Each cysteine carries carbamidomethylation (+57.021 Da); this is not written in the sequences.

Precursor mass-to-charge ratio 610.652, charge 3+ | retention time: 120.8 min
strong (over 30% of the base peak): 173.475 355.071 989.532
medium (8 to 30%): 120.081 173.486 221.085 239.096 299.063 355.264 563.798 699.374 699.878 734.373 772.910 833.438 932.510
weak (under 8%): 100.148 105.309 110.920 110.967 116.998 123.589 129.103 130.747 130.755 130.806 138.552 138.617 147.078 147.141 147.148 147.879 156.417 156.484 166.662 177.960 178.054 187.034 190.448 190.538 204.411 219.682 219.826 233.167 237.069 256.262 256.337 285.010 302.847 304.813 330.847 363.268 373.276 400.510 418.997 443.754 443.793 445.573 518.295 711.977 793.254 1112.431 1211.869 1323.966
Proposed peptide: GDLFASIHGVVTDITER (prob. 99%)
Elemental formula: C80H128N22O27 | Calculated monoisotopic mass: 1828.9319 Da | Matched intensity: 22% | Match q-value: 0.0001 | Order taken from the database: G1-L3, A5-I7, T12-D13, I14-R17
Peaks accounted for: Imm-F (120.08); y4 (518.30); y10 2+ (563.80); y13 2+ (699.37); y13 2+ isotope (699.88); y6 (734.37); y14 2+ (772.91); y7 (833.44); y8 (932.51); y9 (989.53)

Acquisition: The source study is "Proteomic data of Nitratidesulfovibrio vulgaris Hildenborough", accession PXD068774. The biological source of the sample is Nitratidesulfovibrio vulgaris str. Hildenborough. The study examines how the sulfonamide antibiotic sulfamethoxazole (SMX) affects the physiology and proteome of the sulfate-reducing bacterium Nitratidesulfovibrio vulgaris Hildenborough, which transforms SMX anaerobically. Triplicate cultures grown on hydrogen plus acetate with sulfate, with or without 100 µM SMX, and SMX cultures grown with lactate and sulfate were harvested in stationary phase for label-free shotgun proteomics. The sample: strain: Hildenborough DSM 644; material: whole cell pellet; treatment: no sulfamethoxazole; dose: 0 µM; medium: hydrogen, acetate, sulfate; time: day 31, late stationary phase; extract: tryptic digest of crude extract. Peptides were produced with trypsin as the protease. Instrument and fragmentation method: Orbitrap Fusion, HCD.